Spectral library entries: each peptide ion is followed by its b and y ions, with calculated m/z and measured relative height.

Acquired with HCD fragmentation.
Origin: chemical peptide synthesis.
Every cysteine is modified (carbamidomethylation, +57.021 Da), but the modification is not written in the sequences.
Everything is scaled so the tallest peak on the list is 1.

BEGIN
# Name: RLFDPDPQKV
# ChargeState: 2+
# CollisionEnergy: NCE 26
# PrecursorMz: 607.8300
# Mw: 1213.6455
Peak m/z;Height;assignment
246.181;0.190;y2
374.240;0.010;y3
417.261;0.020;b3
471.293;0.640;y4
532.288;0.740;b4
549.291;0.040;b9²⁺
683.372;0.440;y6
744.367;1.000;b6
841.420;0.040;b7
969.479;0.360;b8
END

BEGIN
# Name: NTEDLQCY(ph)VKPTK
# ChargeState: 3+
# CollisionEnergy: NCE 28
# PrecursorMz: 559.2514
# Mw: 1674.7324
Peak m/z;Height;assignment
147.113;0.200;y1
216.098;0.360;b2
248.160;0.030;y2
345.213;0.610;y3
473.308;0.220;y4
488.222;0.420;y7²⁺
552.251;0.300;y8²⁺
572.377;0.210;y5
608.793;0.580;y9²⁺
666.307;1.000;y10²⁺
730.828;0.780;y11²⁺
781.352;0.290;y12²⁺
815.406;0.240;y6
975.437;0.650;y7
1103.495;0.040;y8
END

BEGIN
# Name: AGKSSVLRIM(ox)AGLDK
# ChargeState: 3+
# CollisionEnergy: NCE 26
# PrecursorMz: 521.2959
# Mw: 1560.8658
Peak m/z;Height;assignment
147.113;0.200;y1
609.847;0.300;y11²⁺
653.363;1.000;y12²⁺
708.387;0.200;b14²⁺
END

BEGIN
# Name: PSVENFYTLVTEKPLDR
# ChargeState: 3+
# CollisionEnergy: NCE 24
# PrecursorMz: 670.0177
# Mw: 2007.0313
Peak m/z;Height;assignment
185.092;0.667;b2
500.283;0.667;y4
667.869;0.667;y11²⁺
798.425;0.667;y13²⁺
858.468;0.667;y7
862.946;1.000;y14²⁺
912.481;1.000;y15²⁺
955.997;1.000;y16²⁺
END

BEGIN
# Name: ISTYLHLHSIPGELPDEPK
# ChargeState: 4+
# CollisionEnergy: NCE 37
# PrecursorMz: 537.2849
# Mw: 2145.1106
Peak m/z;Height;assignment
147.113;0.090;y1
201.123;0.090;b2
244.166;0.760;y2
293.148;0.360;y5²⁺
349.690;0.010;y6²⁺
373.208;0.080;y3
414.211;0.010;y7²⁺
465.234;0.030;b4
483.264;0.050;b8²⁺
488.235;0.150;y4
491.248;0.060;y9²⁺
526.780;0.150;b9²⁺
578.318;0.010;b5
583.322;0.040;b10²⁺
585.288;1.000;y5
660.359;0.030;b12²⁺
698.372;0.070;y6
715.377;0.100;b6
716.378;0.040;y13²⁺
724.880;0.010;b13²⁺
827.415;0.030;y7
828.461;0.090;b7
884.436;0.050;y8
965.520;0.070;b8
981.489;0.050;y9
1052.552;0.110;b9
1165.636;0.050;b10
END

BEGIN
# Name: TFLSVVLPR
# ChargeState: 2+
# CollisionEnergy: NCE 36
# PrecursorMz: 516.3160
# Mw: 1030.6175
Peak m/z;Height;assignment
175.119;0.060;y1
249.123;0.550;b2
272.172;0.170;y2
362.207;0.030;b3
385.256;0.130;y3
449.239;0.020;b4
484.324;0.410;y4
583.393;0.290;y5
670.425;1.000;y6
783.509;0.900;y7
930.577;0.020;y8
END

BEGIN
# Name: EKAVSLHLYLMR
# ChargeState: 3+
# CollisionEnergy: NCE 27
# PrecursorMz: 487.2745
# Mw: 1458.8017
Peak m/z;Height;assignment
175.119;0.060;y1
258.145;0.040;b2
306.159;0.030;y2
329.182;0.030;b3
348.199;0.020;y5²⁺
383.216;0.080;b7²⁺
416.729;0.240;y6²⁺
419.243;0.100;y3
439.758;0.020;b8²⁺
473.271;0.080;y7²⁺
516.787;0.460;y8²⁺
566.321;0.310;y9²⁺
582.307;0.420;y4
601.839;1.000;y10²⁺
628.366;0.030;b6
665.887;0.040;y11²⁺
695.391;0.480;y5
765.425;0.020;b7
832.450;0.120;y6
945.534;0.010;y7
1032.566;0.060;y8
END

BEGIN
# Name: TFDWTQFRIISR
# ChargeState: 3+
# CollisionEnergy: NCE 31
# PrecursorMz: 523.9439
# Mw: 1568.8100
Peak m/z;Height;assignment
175.119;0.030;y1
249.123;0.060;b2
364.150;0.030;b3
460.277;0.030;y7²⁺
510.801;0.110;y8²⁺
603.841;0.450;y9²⁺
661.354;1.000;y10²⁺
734.888;0.120;y11²⁺
END

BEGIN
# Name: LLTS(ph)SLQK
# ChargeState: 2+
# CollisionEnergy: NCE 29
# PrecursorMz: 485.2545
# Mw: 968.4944
Peak m/z;Height;assignment
147.113;0.430;y1
227.175;1.000;b2
275.171;0.240;y2
328.223;0.070;b3
372.170;0.080;y6²⁺
428.712;0.150;y7²⁺
475.287;0.270;y4
642.286;0.240;y5
743.333;0.760;y6
856.418;0.560;y7
END

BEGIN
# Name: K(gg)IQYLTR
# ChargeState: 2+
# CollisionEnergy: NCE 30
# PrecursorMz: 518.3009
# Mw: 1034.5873
Peak m/z;Height;assignment
175.119;0.080;y1
276.167;0.120;y2
356.229;0.120;b2
389.251;0.120;y3
484.288;0.080;b3
552.314;0.340;y4
647.351;0.030;b4
680.373;1.000;y5
760.435;0.030;b5
793.457;0.210;y6
861.483;0.010;b6
END

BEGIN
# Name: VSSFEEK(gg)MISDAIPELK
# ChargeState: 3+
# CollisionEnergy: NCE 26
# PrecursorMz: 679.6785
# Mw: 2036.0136
Peak m/z;Height;assignment
147.113;0.070;y1
187.108;0.270;b2
260.197;0.110;y2
274.140;0.020;b3
389.239;0.010;y3
421.208;0.030;b4
436.740;0.040;y8²⁺
486.292;1.000;y4
493.282;0.070;y9²⁺
526.740;0.060;b8²⁺
550.251;0.050;b5
558.802;0.030;y10²⁺
583.282;0.060;b9²⁺
599.376;0.180;y5
626.798;0.030;b10²⁺
670.413;0.210;y6
679.871;0.770;y11²⁺
684.311;0.050;b11²⁺
719.830;0.060;b12²⁺
744.392;0.060;y12²⁺
785.440;0.310;y7
808.914;0.100;y13²⁺
872.472;0.990;y8
882.448;0.100;y14²⁺
921.431;0.090;b7
925.964;0.330;y15²⁺
969.480;0.260;y16²⁺
985.556;0.200;y9
1052.472;0.280;b8
1116.597;0.100;y10
1165.556;0.060;b9
1252.588;0.020;b10
1438.652;0.030;b12
END

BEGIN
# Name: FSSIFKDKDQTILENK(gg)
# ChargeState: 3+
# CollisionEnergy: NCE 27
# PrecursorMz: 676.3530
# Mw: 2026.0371
Peak m/z;Height;assignment
235.108;0.360;b2
261.156;1.000;y1
322.140;0.120;b3
375.199;0.540;y2
435.224;0.120;b4
504.241;0.110;y3
534.772;0.100;b9²⁺
582.292;0.080;b5
617.325;0.310;y4
649.325;0.180;b11²⁺
705.867;0.400;b12²⁺
723.383;0.120;y11²⁺
730.409;0.120;y5
796.918;0.390;y12²⁺
825.414;0.100;b7
826.930;0.380;b14²⁺
831.457;0.170;y6
853.460;0.130;y13²⁺
883.952;0.770;b15²⁺
896.976;0.360;y14²⁺
940.492;0.260;y15²⁺
1068.536;0.110;b9
END

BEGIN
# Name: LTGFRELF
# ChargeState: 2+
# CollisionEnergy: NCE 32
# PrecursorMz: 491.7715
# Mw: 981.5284
Peak m/z;Height;assignment
166.086;0.160;y1
215.139;0.110;b2
564.314;0.020;y4
575.330;0.040;b5
704.373;0.110;b6
711.382;0.050;y5
768.404;1.000;y6
817.457;0.060;b7
869.452;0.640;y7
END

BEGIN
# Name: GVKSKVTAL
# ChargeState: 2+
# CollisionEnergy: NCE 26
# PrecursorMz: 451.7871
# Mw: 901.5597
Peak m/z;Height;assignment
132.102;0.240;y1
157.097;0.220;b2
203.139;0.260;y2
285.192;0.050;b3
304.187;0.080;y3
350.721;0.040;b7²⁺
373.742;1.000;y7²⁺
386.240;0.230;b8²⁺
423.276;0.090;y8²⁺
500.319;0.060;b5
531.350;0.090;y5
599.388;0.150;b6
618.382;0.670;y6
700.435;0.170;b7
746.477;0.650;y7
771.472;0.090;b8
END